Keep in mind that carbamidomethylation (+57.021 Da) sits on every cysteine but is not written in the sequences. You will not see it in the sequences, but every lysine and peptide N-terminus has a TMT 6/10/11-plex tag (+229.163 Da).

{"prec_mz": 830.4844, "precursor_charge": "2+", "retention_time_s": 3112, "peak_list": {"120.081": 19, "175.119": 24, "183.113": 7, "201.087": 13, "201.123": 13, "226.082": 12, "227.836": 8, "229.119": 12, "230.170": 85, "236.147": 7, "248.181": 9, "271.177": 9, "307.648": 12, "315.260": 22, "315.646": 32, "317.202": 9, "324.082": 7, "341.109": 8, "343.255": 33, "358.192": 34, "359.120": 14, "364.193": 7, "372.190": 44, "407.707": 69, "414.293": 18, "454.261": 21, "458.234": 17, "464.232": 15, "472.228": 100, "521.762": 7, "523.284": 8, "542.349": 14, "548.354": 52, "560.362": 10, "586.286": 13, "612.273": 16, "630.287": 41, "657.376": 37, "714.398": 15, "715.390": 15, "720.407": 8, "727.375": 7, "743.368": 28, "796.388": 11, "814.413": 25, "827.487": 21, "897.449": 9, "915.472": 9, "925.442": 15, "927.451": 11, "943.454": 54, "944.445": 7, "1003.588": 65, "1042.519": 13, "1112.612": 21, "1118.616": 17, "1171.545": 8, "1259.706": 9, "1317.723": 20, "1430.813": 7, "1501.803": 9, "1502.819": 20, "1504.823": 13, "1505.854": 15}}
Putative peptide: IAQN(+0.98)GILGDFIIR, confident
Modifications: deamidation on N4
Elemental formula: C73[13C]4H127N18[15N]O21
Precursor error: -1.0 ppm
Share of listed intensity explained: 37%
Bonds covered: 10 of 12
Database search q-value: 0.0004
Protein: Inter-alpha-trypsin inhibitor heavy chain H5 (ITIH5, Q86UX2)
Location: 249-261
Protein's organism: Homo sapiens
Neutral mass: 1658.954 Da
Labelled peaks: F immonium 120.08; y_1 175.12; tag ion 230.17; y_2-NH3 271.18; a_1 315.26; b_1 343.26; b_2 414.29; b_3 542.35; y_4 548.35; b_4 657.38; b_5 714.40; y_6 720.41; b_6 827.49; y_9 1003.59; b_9 1112.61; y_10 1118.62; b_10 1259.71; y_12 1317.72

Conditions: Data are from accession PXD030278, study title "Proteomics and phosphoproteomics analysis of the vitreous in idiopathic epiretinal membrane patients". Taxon: Homo sapiens. Proteins were cut into peptides with trypsin. Fragmentation by HCD; spectra measured on Orbitrap Exploris 480.